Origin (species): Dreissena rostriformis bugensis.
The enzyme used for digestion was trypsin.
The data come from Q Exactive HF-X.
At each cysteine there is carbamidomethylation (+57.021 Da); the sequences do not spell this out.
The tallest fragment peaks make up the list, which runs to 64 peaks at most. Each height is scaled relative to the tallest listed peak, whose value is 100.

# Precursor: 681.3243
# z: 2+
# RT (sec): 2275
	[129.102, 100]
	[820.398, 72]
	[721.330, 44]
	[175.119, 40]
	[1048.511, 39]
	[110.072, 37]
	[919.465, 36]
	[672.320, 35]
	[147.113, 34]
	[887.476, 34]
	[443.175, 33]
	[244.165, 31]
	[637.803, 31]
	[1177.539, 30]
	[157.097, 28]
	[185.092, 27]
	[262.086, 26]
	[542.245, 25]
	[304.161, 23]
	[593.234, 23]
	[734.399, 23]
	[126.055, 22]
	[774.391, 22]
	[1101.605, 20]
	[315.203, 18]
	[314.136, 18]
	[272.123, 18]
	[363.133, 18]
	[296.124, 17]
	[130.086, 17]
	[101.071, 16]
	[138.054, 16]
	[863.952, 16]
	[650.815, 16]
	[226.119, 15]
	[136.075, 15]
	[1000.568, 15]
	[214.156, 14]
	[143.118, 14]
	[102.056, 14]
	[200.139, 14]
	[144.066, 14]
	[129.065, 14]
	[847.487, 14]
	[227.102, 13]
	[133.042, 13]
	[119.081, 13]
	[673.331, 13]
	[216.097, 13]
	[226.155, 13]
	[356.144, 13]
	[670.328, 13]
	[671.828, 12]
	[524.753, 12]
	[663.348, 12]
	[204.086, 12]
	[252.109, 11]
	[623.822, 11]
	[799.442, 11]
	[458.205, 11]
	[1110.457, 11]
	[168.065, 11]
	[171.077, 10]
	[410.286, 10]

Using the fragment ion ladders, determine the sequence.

Neutral precursor mass: 1360.634 Da, from m/z 681.3243 at charge 2+.

y series from the C-terminal end, starting value H2O + H+ (19.018):
y1 175.119: +156.101 = R
y2 304.161: +129.042 = E
y4 593.234: +289.073 = tentatively C(+57.02) + E, order unknown
y5 721.330: +128.096 = K
y6 820.398: +99.068 = V
y7 919.465: +99.067 = V
y8 1048.511: +129.046 = E
How far from the last y ion to MH+? 313.13 = an unassigned stretch

b series, N-terminal end first, starting from the mass of a proton (1.007):
b2 185.092: +184.085 = tentatively P + S, order unknown
b3 314.136: +129.044 = E
b4 443.175: +129.039 = E
b5 542.245: +99.070 = V

Result: <gap 184.085>EEVVK<gap 289.073>ER, incomplete where a mass is shown.

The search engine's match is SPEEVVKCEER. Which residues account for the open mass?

- SP: calculated 184.085, observed 184.085
- C[+57.0215]E: calculated 289.073, observed 289.073
The whole peptide comes to 1360.629 Da, against 1360.634 measured.

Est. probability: 0.99
Annotation:
m/z 102.056: E immonium
m/z 133.042: C(cam) immonium
m/z 157.097: a_2
m/z 175.119: y_1
m/z 185.092: b_2
m/z 296.124: b_3-18
m/z 304.161: y_2
m/z 314.136: b_3
m/z 356.144: PEE internal
m/z 443.175: b_4
m/z 524.753: y_8^2
m/z 542.245: b_5
m/z 593.234: y_4
m/z 637.803: y_10^2
m/z 672.320: precursor-18^2
m/z 721.330: y_5
m/z 820.398: y_6
m/z 919.465: y_7
m/z 1048.511: y_8